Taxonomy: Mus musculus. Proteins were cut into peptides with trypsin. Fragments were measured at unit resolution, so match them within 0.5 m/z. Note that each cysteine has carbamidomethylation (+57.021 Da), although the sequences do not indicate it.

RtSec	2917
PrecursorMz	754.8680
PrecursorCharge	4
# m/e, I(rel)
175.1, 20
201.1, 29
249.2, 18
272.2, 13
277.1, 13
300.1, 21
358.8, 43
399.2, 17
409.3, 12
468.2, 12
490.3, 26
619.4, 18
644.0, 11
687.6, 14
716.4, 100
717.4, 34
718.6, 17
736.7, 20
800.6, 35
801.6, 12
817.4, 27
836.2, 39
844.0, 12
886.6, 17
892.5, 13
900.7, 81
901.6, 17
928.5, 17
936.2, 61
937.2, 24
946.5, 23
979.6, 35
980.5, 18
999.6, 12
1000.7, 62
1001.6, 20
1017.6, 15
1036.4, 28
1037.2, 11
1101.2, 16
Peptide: [+42.0106]-AADVSVTHRPPLSPEAEAEAETPETVDR
Reliability: 0.99
Modifications: acetylation on the N-terminus | Elemental formula: C127H202N36O49 | Theoretical neutral mass: 3015.4421 Da | Precursor error: +0.3 ppm | Cleavages seen: 16 of 27 | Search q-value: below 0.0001 | Residues the ladder does not order: A1-D3, S5-R9, P10-L12, P14-E15, T25-D27
Identified fragments: 175.1 -> y1+ +R, 490.3 -> y4+ +TVD, 619.4 -> y5+ +E, 716.4 -> y6+ +P, 358.8 -> y6++, 817.4 -> y7+ +T, 409.3 -> y7++, 946.5 -> y8+ +E, 1017.6 -> y9+ +A, 300.1 -> b3+ +[+42.0106]-AAD, 399.2 -> b4+ +V, 979.6 -> b9+, 644.0 -> b12++ +PPL, 687.6 -> b13++ +S, 800.6 -> b15++ +PE, 836.2 -> b16++ +A, 900.7 -> b17++ +E, 936.2 -> b18++ +A, 1000.7 -> b19++ +E, 1036.4 -> b20++ +A, 928.5 -> y8-H2O+, 999.6 -> y9-H2O+, 468.2 -> b5-H2O+, 272.2 -> a3+ or y2-H2O+, 717.4 -> y6+ iso1, 980.5 -> b9+ iso1